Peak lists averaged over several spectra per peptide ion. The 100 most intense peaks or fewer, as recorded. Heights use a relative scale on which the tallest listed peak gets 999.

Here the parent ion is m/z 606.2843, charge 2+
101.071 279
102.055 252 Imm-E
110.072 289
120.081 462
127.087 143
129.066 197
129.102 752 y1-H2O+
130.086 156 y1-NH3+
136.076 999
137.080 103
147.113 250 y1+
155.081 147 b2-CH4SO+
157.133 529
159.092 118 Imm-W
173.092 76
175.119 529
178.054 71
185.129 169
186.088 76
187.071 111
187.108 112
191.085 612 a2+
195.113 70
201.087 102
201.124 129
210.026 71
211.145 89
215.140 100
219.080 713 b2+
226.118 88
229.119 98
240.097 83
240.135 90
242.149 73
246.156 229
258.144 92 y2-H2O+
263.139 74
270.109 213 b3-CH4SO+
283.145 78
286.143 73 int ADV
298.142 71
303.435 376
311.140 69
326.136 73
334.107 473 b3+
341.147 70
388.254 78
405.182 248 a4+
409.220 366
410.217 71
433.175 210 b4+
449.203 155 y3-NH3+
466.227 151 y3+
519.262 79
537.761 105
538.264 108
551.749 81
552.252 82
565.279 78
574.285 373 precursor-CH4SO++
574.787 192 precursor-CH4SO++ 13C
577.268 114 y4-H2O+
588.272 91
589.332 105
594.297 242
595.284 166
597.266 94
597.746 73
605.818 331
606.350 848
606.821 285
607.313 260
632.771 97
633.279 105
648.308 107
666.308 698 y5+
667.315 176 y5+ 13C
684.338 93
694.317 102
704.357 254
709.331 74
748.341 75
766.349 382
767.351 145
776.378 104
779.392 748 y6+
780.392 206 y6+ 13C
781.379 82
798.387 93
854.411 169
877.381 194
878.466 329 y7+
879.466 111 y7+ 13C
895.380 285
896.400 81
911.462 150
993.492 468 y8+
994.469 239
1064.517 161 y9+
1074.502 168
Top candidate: M[Oxidation]ADVIAEW[Trp->Kynurenin]EK
Certainty: 99%
Molecular formula: C52H82N12O19S
Backbone bonds with an ion: 7 of 9
Order not shown by the fragments: A6-E7, W8-E9

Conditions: Source organism: Escherichia coli. Fragmented by HCD.